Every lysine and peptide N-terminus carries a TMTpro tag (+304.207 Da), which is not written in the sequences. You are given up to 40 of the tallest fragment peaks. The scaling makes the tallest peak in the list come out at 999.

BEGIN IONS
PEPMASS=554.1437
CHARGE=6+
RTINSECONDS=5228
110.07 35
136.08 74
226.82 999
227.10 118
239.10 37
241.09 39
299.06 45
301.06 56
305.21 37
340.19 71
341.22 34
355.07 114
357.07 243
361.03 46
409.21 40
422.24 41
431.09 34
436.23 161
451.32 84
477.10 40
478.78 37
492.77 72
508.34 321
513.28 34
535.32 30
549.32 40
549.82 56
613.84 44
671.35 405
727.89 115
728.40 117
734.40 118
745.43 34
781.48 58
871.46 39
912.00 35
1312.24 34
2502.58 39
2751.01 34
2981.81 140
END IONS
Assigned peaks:
451.32 → y_1 +K
508.34 → y_2 +G
781.48 → y_5 +SSV
734.40 → b_5
871.46 → b_6 +H
436.23 → b_6²⁺
492.77 → b_7²⁺ +L
549.32 → b_8²⁺ +I
613.84 → b_9²⁺ +E
671.35 → b_10²⁺ +D
727.89 → b_11²⁺ +I
912.00 → b_15²⁺
340.19 → internal IPE
110.07 → imm. H
136.08 → imm. Y
305.21 → whole tag
728.40 → b_11²⁺+i
Call: GEATAHLIEDIPTGIYTIPEISSVGK (90%)
PTMs: only the fixed ones
Chemical formula: C137[13C]14H245N31[15N]4O47
Theoretical neutral mass: 3318.8208 Da
Error: -0.7 ppm
Explained intensity: 44%
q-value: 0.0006
Order not fixed by the main ion series: G1-A5, P12-I15, Y16-I21, S22-V24

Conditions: Cleavage enzyme: trypsin. The instrument was Orbitrap Fusion Lumos.